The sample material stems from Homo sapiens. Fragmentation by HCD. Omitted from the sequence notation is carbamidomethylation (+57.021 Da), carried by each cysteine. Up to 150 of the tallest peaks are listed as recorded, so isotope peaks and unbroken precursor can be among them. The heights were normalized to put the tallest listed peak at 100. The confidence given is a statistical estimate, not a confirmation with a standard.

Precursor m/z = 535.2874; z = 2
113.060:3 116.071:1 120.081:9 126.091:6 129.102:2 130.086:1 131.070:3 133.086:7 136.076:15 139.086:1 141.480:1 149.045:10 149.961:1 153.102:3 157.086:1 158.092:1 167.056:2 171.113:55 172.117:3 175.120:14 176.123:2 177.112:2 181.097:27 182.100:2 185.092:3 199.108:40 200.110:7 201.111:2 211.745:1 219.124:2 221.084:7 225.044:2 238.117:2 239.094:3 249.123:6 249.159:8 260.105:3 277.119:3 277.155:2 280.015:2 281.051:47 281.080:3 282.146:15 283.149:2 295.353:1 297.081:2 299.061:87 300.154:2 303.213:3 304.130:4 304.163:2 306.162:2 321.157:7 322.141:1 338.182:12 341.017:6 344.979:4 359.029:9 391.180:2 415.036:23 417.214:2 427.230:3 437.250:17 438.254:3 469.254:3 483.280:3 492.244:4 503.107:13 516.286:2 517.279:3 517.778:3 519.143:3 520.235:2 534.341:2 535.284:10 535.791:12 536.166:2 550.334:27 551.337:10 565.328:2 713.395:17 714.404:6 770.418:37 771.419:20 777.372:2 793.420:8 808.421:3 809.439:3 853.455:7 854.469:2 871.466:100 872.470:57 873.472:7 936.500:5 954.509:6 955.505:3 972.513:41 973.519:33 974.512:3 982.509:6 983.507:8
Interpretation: PTTGYLVYR
Estimated probability: 99%
Modifications: none
Bond coverage: 8 of 8
Order not shown by the fragments: none
Interpreted peaks: y1 = 175.120 | y2 = 338.182 | y3 = 437.250 | y4 = 550.334 | y5 = 713.395 | y6 = 770.418 | y7 = 871.466 | y8 = 972.513 | b2 = 199.108 | b3 = 300.154 | b5 = 520.235 | y1-NH3 = 158.092 | y2-NH3 = 321.157 | y7-H2O = 853.455 | y7-H2O²⁺ = 427.230 | y8-H2O = 954.509 | b2-H2O = 181.097 | b3-H2O = 282.146 | a2 = 171.113 | a5 = 492.244 | prec²⁺ = 535.284 | internal-YL-CO = 249.159 | internal-YL = 277.155 | internal-TGY-H2O = 304.130 | internal-TGY = 322.141 | immonium Y = 136.076 | a2 13C = 172.117 | y1 13C = 176.123 | b2-H2O 13C = 182.100 | b2 13C = 200.110 | b3-H2O 13C = 283.149 | y3 13C = 438.254 | prec²⁺ 13C = 535.791 | y4 13C = 551.337 | y5 13C = 714.404 | y6 13C = 771.419 | y7 13C = 872.470 | y7 13C2 = 873.472 | y8-H2O 13C = 955.505 | y8 13C = 973.519